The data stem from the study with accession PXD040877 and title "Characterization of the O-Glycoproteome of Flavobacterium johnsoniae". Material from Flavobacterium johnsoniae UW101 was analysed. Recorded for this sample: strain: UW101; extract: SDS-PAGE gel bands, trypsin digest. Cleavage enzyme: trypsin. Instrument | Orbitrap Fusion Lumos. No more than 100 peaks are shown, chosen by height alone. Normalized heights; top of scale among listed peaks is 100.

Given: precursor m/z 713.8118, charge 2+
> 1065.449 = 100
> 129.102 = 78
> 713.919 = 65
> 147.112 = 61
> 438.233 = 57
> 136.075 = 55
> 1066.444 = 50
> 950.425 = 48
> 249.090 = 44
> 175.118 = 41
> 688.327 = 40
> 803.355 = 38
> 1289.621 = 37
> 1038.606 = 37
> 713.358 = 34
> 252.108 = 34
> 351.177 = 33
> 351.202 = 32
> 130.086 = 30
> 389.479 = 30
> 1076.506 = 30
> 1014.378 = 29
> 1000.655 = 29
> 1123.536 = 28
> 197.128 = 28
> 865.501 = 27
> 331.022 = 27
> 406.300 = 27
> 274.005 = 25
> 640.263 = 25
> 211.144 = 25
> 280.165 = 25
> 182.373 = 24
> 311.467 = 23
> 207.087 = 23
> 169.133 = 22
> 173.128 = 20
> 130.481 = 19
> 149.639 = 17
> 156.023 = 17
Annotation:
y1 +K: 147.112
y3 +GF: 351.202
y4 +S: 438.233
y6 +SY: 688.327
y7 +D: 803.355
y8 +F: 950.425
y9 +D: 1065.449
b2 +M(ox)T: 249.090
y1-H2O: 129.102
y1-NH3: 130.086
imm Y: 136.075
y9+i: 1066.444
First choice: M(ox)TIDFDSYSGFK (secure, 99%)
Modifications: oxidation on M1
Elemental formula: C64H91N13O22S
Monoisotopic mass: 1425.6122 Da
Mass error: -2.2 ppm
Share of listed intensity explained: 44%
Bond coverage: 8 of 11
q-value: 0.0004
Species: Flavobacterium johnsoniae
Neutral mass: 1425.609 Da
Order taken from the database: M1-T2, S7-Y8, G10-F11